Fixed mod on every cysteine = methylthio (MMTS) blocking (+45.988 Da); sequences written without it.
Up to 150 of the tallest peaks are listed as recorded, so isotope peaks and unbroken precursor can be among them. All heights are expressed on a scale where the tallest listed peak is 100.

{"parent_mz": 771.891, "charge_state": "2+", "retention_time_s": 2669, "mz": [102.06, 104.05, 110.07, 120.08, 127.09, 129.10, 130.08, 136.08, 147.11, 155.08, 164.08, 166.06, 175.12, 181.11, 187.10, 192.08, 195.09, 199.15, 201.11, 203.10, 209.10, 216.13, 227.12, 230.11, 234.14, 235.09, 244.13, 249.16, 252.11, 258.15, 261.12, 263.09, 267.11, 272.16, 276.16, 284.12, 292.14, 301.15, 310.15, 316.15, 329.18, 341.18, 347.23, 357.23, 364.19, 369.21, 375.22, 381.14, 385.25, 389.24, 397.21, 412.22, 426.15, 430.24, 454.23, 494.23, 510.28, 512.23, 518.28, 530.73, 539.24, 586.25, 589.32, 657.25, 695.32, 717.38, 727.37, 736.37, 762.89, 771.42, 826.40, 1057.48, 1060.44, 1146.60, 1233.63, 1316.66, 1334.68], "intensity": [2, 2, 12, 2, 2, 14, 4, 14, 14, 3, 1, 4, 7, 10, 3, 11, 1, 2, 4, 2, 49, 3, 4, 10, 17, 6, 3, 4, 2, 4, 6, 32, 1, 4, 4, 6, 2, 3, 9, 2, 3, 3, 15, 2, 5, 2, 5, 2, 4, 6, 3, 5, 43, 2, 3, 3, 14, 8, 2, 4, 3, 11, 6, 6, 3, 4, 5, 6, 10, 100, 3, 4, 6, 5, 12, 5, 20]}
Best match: AHTSSTQLQAELEK
Est. probability: 99%
Also possible: none close
Formula: C64H107N19O25 | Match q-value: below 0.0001 | Organism: Gallus gallus | Observed mass: 1541.767 Da | Order not fixed by the main ion series: S5-L8
Interpreted peaks:
  102.06 immonium E
  110.07 immonium H
  129.10 y1-18
  147.11 y1
  181.11 a2
  209.10 b2
  258.15 y2-18
  276.16 y2
  292.14 b3-18
  310.15 b3
  389.24 y3
  518.28 y4
  589.32 y5
  695.32 b7-18
  717.38 y6
  727.37 y13-18^2
  736.37 y13^2
  762.89 precursor-18^2
  826.40 b8
  1146.60 y10
  1233.63 y11
  1316.66 y12-18
  1334.68 y12

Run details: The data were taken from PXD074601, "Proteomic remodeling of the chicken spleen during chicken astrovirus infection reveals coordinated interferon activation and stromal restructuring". Organism of origin: Gallus gallus. The sample: strain: specific-pathogen-free White Leghorn; material: spleen; time: 4 days post-infection. Enzyme: trypsin. Data were collected on Q Exactive.